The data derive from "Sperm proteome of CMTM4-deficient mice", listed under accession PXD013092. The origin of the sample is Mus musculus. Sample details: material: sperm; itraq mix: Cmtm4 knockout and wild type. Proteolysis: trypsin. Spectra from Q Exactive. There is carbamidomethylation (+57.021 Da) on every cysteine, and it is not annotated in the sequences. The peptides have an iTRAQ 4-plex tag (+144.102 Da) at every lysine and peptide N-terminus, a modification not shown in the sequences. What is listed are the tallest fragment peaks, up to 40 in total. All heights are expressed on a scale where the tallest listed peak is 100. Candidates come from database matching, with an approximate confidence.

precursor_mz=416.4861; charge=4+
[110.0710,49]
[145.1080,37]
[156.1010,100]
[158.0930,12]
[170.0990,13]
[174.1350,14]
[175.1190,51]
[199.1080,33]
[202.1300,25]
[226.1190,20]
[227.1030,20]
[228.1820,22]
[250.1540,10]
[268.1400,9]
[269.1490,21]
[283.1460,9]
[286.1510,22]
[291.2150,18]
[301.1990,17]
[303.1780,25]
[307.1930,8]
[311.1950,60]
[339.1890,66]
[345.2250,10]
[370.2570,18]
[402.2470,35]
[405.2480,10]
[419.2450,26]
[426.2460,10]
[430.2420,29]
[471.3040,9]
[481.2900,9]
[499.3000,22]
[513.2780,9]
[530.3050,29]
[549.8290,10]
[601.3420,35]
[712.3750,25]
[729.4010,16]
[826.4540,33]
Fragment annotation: 175.1190 (y1 +R); 303.1780 (y2 +Q); 530.3050 (y4 +NL); 601.3420 (y5 +A); 729.4010 (y6 +Q); 826.4540 (y7 +P); 549.8290 (y8(2+) +K); 202.1300 (b1 +G); 339.1890 (b2 +H); 170.0990 (b2(2+)); 283.1460 (b4(2+) +PE); 419.2450 (b5(2+) +K); 158.0930 (y1-17); 286.1510 (y2-17); 513.2780 (y4-17); 712.3750 (y6-17); 174.1350 (a1); 311.1950 (a2); 199.1080 (internal-PE-28); 226.1190 (internal-PQ); 227.1030 (internal-PE); 370.2570 (internal-KP); 402.2470 (internal-EK); 481.2900 (internal-PEK-18); 499.3000 (internal-PEK); 110.0710 (imm. H); 145.1080 (cleaved tag)
ID: GHPEKPQANLQR
Estimated confidence: almost certain, 99%
Modified residues: only the fixed ones
Chemical formula: C66[13C]6H119N23[15N]2O20
Calculated mass: 1661.9205 Da
Precursor mass error: -3.1 ppm
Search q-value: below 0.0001
Protein match: Epididymis-specific alpha-mannosidase (Man2b2, O54782)
Protein positions: 911-922
Taxon: Mus musculus
Neutral mass: 1661.915 Da
Order not fixed by the main ion series: P3-E4, N9-L10